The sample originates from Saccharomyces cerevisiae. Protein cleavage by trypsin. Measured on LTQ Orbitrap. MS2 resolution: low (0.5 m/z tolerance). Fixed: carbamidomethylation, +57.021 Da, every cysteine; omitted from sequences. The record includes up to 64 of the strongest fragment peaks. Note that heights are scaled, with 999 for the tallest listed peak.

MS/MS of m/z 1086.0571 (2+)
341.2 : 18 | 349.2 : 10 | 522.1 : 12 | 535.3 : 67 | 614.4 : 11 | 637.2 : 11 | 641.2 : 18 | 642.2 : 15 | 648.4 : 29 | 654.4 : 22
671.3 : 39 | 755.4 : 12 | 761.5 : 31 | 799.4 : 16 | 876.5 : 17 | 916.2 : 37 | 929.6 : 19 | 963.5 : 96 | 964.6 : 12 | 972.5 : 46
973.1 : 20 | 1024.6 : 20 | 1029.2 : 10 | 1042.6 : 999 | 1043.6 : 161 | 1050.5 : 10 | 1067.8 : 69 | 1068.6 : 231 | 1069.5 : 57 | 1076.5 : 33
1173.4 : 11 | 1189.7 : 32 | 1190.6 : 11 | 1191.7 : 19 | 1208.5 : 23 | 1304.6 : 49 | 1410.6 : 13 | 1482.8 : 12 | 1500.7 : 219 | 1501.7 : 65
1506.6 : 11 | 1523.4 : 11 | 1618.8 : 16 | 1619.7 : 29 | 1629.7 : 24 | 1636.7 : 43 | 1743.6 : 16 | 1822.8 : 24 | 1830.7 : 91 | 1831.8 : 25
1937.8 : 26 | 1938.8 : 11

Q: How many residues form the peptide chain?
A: Its length is 20 residues.

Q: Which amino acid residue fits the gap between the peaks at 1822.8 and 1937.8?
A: Subtraction gives 115.0, which matches the residue mass of aspartate (D) (115.0).

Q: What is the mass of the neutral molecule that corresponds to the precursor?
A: 2170.100 Da, the result of (m/z minus 1.00728) times 2.

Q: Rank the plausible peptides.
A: NLISNEPVDLLSDLLGEDSK
Confidence: 99%

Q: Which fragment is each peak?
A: 349.2 [y3 +DSK], 535.3 [y5 +GE], 648.4 [y6 +L], 761.5 [y7 +L], 963.5 [y9 +SD], 1076.5 [y10 +L], 1189.7 [y11 +L], 1304.6 [y12 +D], 1500.7 [y14 +PV], 1629.7 [y15 +E], 1830.7 [y17 +SN], 916.2 [y17++], 972.5 [y18++ +I], 671.3 [b6], 1208.5 [b11], 1636.7 [b15], 1822.8 [b17 +GE], 1937.8 [b18 +D], 654.4 [b6-NH3], 1619.7 [b15-NH3], 964.6 [y9 iso1], 1501.7 [y14 iso1], 1831.8 [y17 iso1], 1938.8 [b18 iso1]